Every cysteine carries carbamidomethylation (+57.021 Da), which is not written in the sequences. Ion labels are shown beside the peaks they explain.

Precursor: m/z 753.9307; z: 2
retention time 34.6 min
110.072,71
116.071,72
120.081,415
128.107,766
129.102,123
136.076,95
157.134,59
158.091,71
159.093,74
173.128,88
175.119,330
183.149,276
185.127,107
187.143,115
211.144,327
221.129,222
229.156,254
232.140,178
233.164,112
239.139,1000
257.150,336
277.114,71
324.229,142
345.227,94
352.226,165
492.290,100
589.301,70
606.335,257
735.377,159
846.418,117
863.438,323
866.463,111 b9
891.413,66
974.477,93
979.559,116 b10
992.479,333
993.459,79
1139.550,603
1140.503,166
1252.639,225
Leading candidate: KEGGLGPLNIPLLAD (prob. 0.50)
Measured neutral mass: 1505.847 Da

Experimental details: Taxonomy: Mus musculus. The sample: strain: C57BL/6J; material: retina; extract: global proteome (no glycan enrichment). Protease for the digest: trypsin. MS/MS on LTQ Orbitrap Velos, fragmentation by HCD.